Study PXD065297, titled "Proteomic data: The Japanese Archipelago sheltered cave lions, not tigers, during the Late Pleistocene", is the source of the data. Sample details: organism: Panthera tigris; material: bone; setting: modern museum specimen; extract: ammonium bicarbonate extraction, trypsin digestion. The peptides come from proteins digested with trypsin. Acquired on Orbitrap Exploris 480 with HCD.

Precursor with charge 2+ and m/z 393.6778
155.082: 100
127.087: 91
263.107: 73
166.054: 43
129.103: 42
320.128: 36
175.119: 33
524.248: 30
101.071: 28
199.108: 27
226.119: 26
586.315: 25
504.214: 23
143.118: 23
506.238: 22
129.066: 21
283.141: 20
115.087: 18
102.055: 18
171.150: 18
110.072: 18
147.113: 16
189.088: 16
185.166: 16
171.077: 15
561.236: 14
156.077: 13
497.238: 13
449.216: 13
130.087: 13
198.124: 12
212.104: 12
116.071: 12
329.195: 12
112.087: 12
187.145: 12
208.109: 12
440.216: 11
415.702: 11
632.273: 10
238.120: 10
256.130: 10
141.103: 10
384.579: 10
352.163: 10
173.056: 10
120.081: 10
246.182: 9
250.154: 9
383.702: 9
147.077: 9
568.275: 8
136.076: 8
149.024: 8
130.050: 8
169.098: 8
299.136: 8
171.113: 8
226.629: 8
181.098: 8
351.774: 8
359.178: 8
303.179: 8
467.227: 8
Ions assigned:
y1 +M(ox) 166.054
y2 +P 263.107
y3 +G 320.128
y5 +PS 504.214
y6 +G 561.236
y7 +A 632.273
b2 +GP 155.082
b3 +A 226.119
b4 +G 283.141
b6 +PS 467.227
b7 +G 524.248
y1-CH4SO 102.055
y2-CH4SO 199.108
y3-CH4SO 256.130
y5-CH4SO 440.216
y6-CH4SO 497.238
y7-CH4SO 568.275
b3-H2O 208.109
b6-H2O 449.216
b7-H2O 506.238
a2 127.087
a3 198.124
internal AG-CO 101.071
internal AG 129.066
internal PA-CO 141.103
internal PA 169.098
internal GPSG 299.136
Hits:
* GPAGPSGPM(ox) 95%
Formula: C32H51N9O12S
Theoretical neutral mass: 785.3378 Da
Precursor mass error: +4.1 ppm
Matched intensity: 58%
Bond coverage: 6 of 8
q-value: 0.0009
Specificity: one end was not made by the enzyme
Order not fixed by the main ion series: G1-P2, P5-S6